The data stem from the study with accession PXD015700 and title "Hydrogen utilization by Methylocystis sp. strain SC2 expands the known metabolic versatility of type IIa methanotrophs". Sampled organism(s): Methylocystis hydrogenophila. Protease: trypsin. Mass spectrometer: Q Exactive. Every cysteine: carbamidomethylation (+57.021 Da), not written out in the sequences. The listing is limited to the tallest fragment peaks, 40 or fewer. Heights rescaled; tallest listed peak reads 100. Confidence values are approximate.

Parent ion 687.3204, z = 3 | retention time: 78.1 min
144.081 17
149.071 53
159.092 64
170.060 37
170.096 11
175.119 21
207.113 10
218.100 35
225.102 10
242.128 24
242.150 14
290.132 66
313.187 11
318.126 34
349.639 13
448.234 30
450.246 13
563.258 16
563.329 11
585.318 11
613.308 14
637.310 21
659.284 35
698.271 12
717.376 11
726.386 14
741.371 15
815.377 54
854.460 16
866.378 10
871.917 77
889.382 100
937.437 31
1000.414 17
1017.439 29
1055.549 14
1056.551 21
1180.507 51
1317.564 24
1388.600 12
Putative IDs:
  WMIGALAHYQPNDDAAMR, probability 0.99
Modifications: none | Elemental formula: C90H134N26O26S2 | Theoretical neutral mass: 2058.9404 Da | Precursor error: -0.5 ppm | Backbone bonds with an ion: 11 of 17 | Order not shown by the fragments: G4-L6, P11-D13, A15-M17
Assignments: 159.092 is W immonium, 175.119 is y1, 242.150 is internal IGA, 290.132 is a2, 313.187 is internal GALA, 318.126 is b2, 448.234 is y4, 563.258 is y5, 659.284 is y11(2+), 815.377 is y15(2+), 871.917 is y16(2+), 889.382 is y8, 937.437 is y17(2+), 1000.414 is y9-NH3, 1017.439 is y9, 1180.507 is y10, 1317.564 is y11, 1388.600 is y12